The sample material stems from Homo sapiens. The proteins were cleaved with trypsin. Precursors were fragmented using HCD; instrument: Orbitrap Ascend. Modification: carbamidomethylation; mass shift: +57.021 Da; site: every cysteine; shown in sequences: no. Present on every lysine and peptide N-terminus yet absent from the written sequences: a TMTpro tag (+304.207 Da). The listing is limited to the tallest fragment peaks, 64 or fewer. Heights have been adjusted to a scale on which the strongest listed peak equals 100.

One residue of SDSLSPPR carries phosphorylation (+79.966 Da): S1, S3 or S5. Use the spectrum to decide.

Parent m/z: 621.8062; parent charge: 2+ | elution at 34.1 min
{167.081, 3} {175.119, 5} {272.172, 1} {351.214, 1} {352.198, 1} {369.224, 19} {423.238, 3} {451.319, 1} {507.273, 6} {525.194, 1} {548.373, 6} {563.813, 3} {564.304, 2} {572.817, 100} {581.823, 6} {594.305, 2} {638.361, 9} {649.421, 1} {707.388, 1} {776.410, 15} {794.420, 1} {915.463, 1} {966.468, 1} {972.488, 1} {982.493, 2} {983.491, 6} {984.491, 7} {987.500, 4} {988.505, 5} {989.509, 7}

So it is S5: SDSLS[Phospho]PPR. The ion evidence from b3 at 594.305 and b4 at 707.388 matches a modified S5 and not a modification on S3. Ion(s) b2 at 507.273, b3 at 594.305 and b4 at 707.388: match for S5, no match for S1.

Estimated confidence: 99%
Peak annotations: y1 (175.119), y2 (272.172), y3-18 (351.214), y3-17 (352.198), y3 (369.224), b2 (507.273), parent-98^2 (572.817), b3 (594.305), y6-98 (638.361), b4 (707.388), b5-98 (776.410)